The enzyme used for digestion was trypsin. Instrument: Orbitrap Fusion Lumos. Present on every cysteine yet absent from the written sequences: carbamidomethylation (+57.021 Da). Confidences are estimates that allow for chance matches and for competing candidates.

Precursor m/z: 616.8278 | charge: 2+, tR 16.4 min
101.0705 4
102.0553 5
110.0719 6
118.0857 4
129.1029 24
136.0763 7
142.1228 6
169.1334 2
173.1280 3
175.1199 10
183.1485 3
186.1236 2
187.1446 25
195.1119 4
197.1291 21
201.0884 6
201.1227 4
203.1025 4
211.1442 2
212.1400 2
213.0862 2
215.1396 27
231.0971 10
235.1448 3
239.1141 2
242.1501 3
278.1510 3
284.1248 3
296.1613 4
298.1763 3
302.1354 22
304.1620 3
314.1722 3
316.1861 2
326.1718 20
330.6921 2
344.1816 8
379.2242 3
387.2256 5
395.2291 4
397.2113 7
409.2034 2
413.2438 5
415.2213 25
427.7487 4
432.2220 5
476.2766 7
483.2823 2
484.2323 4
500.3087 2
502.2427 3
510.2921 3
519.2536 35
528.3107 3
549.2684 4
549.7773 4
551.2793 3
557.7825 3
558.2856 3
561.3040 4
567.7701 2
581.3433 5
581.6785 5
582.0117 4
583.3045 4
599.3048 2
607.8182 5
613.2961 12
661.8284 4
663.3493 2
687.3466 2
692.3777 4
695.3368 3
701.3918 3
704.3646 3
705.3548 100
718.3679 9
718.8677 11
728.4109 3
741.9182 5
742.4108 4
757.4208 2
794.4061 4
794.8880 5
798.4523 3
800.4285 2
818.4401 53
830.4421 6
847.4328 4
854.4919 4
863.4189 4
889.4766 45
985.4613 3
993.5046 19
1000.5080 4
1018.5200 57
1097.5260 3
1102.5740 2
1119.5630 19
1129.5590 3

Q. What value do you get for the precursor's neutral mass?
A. Neutral mass = 2 × (m/z − 1.00728) = 1231.641 Da.

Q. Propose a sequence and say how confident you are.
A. ITEALSVSQER
Estimated probability: 0.99

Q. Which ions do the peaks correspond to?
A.
ion	m/z
y1	175.1199
y2	304.1620
y3	432.2220
y4	519.2536
y6	705.3548
y7	818.4401
y8	889.4766
y9	1018.5200
y10	1119.5630
b2	215.1396
b3	344.1816
b4	415.2213
y6-H2O	687.3466
y7-H2O	800.4285
y9-H2O	1000.5080
y10-H2O 2+	551.2793
b2-H2O	197.1291
b3-H2O	326.1718
b4-H2O	397.2113
b5-H2O	510.2921
a2	187.1446
a3	316.1861
a4	387.2256
precursor-H2O 2+	607.8182
internal LS-CO	173.1280
internal EA	201.0884
internal LS	201.1227
internal TE-CO	203.1025
internal TE-H2O	213.0862
internal TE	231.0971
internal TEA-H2O	284.1248
internal EAL-H2O	296.1613
internal TEA	302.1354
internal EAL	314.1722
imm Q	101.0705
imm E	102.0553

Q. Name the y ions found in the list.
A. y1, y2, y3, y4, y6, y7, y8, y9 and y10.

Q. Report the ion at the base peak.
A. m/z 705.3548 is identified as y6, representing the last 6 residues (SVSQER), charge 1+.